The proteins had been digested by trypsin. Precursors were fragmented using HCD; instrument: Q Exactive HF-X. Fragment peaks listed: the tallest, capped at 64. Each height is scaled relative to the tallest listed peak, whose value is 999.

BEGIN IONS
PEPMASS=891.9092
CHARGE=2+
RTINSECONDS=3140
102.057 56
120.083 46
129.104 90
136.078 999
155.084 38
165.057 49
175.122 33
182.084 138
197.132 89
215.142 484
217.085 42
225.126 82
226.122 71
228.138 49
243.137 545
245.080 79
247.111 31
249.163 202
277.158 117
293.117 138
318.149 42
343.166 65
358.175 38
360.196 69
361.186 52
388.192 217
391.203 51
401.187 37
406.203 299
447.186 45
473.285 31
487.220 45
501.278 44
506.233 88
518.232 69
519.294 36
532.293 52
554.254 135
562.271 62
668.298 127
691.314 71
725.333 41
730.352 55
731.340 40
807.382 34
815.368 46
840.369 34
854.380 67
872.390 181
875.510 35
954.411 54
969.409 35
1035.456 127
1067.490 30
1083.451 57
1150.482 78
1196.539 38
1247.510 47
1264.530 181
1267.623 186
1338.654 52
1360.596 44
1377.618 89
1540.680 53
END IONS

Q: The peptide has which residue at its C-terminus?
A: The residue is tyrosine (Y).

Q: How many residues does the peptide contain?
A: 14 residues long.

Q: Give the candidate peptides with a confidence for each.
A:
1) ELYLNDYGFNKDEY - 0.99

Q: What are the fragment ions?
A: Y immonium at 136.08, b2 at 243.14, a2 at 215.14, b3 at 406.20, b3-H2O at 388.19, int. LY-CO at 249.16, y7 at 872.39, y10 at 1264.53, y1 at 182.08, y2-H2O at 293.12, y4 at 554.25, y5 at 668.30, y8 at 1035.46, int. LY at 277.16, y11 at 1377.62, int. YLND at 506.23, b2-H2O at 225.13, int. DE at 245.08, y9 at 1150.48, y8(2+) at 518.23, y7-H2O at 854.38, int. LND at 343.17, a1 at 102.06, b6-H2O at 730.35, y12 at 1540.68, int. YLN at 391.20, int. LN at 228.14, y10-NH3 at 1247.51, y6 at 815.37, F immonium at 120.08, int. NKDE at 487.22, b4-H2O at 501.28, y11-NH3 at 1360.60, int. DE-CO at 217.09, b6-NH3 at 731.34, int. NKD at 358.18, b4 at 519.29

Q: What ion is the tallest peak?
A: That's Y immonium at m/z 136.078, in other words the immonium ion of tyrosine.